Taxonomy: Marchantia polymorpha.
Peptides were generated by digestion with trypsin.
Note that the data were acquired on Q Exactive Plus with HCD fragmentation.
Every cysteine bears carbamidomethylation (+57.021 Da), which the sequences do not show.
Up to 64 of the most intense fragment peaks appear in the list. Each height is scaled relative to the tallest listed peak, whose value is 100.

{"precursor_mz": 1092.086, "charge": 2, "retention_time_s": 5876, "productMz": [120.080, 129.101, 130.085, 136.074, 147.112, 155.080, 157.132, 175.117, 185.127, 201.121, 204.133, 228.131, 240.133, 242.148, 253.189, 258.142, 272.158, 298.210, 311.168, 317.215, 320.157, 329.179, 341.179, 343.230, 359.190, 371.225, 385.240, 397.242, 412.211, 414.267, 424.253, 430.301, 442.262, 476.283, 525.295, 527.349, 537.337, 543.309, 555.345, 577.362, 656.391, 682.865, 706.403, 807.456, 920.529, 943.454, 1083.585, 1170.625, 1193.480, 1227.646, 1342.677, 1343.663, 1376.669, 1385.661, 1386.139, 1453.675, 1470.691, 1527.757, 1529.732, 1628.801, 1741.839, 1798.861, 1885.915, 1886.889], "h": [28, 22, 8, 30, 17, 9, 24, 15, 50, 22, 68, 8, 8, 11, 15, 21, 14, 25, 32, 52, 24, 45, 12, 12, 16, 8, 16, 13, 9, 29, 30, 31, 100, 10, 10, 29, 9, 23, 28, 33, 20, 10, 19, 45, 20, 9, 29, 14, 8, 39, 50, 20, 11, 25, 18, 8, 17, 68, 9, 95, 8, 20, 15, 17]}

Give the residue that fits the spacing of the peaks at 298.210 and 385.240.
Here the gap is 87.030, a match for serine (S) with its residue mass of 87.032.

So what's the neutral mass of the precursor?
Taking the proton mass 1.00728 off the m/z and then multiplying by 2 gives 2182.157 Da.

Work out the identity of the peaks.
442.26: b5
1628.80: y15
1527.76: y14
204.13: y2
317.22: y3
1342.68: y12
185.13: b2
329.18: int. GITG
807.46: y7
1227.65: y11
577.36: y5
430.30: y4
136.07: Y immonium
424.25: b5-H2O
414.27: a5
527.35: a6
555.35: b6
120.08: F immonium
298.21: b3
157.13: a2
129.10: y1-H2O
201.12: int. IS
258.14: int. ISG
656.39: b7
920.53: y8
706.40: y6
147.11: y1
385.24: b4
359.19: int. SGIT
1170.63: y10
272.16: int. GIT
537.34: b6-H2O
371.23: int. LISG
130.09: y1-NH3
240.13: int. ISG-H2O

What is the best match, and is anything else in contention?
ALISGITGQDGSYLTEFLLGK, probability 99%

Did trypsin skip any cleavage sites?
No missed sites.

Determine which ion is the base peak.
The m/z 442.262 peak is b5, meaning the first 5 residues (ALISG), charge 1+.

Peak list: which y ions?
y1, y2, y3, y4, y5, y6, y7, y8, y10, y11, y12, y14 and y15.